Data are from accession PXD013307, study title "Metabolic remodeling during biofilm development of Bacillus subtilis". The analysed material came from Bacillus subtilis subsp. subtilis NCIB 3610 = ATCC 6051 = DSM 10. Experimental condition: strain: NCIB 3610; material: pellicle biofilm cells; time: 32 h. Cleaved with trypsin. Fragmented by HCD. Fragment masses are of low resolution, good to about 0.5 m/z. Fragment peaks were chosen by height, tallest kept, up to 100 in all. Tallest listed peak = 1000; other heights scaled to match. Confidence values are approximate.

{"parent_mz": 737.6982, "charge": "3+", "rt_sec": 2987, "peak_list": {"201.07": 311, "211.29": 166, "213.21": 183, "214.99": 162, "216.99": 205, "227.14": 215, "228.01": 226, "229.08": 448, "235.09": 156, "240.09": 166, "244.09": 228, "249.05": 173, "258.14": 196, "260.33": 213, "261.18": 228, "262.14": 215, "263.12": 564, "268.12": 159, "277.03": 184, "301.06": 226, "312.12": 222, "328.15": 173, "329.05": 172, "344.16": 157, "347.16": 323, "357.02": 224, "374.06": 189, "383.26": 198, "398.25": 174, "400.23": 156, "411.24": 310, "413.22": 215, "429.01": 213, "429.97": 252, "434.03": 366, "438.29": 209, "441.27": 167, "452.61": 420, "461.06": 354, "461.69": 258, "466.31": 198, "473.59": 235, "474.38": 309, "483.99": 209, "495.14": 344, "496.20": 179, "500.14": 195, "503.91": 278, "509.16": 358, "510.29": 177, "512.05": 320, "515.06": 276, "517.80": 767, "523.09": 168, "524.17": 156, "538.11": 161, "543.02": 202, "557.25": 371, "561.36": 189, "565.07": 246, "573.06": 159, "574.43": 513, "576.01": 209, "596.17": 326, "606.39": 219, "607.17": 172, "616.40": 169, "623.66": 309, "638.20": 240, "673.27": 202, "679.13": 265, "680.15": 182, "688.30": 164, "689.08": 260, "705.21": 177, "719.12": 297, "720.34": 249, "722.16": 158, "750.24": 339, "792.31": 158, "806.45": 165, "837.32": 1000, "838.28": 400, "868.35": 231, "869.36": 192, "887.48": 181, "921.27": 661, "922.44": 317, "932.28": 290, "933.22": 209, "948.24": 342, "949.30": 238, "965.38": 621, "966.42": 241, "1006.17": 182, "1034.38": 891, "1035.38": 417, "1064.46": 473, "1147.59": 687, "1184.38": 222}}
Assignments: 347.16: y3 +AEK; 434.03: y4 +S; 750.24: y7 +ANM; 837.32: y8 +S; 965.38: y9 +Q; 1064.46: y10 +V; 509.16: b5; 596.17: b6 +S; 921.27: b9 +PLD; 461.06: b9++; 1034.38: b10 +I; 517.80: b10++; 1147.59: b11 +L; 574.43: b11++; 623.66: b12++ +V; 688.30: b13++ +Q; 258.14: y2-H2O; 838.28: y8 isotope; 922.44: b9 isotope; 966.42: y9 isotope; 1035.38: b10 isotope
Sequence: GQGEHSPLDILVQSANMSAEK
Assignment confidence: 99%
Modifications: none
Formula: C92H151N27O34S
Theoretical neutral mass: 2210.0637 Da
Precursor mass error: +4.1 ppm
From protein: Uncharacterized protein YkrK (ykrK, O31656)
Species: Bacillus subtilis
Precursor neutral mass: 2210.073 Da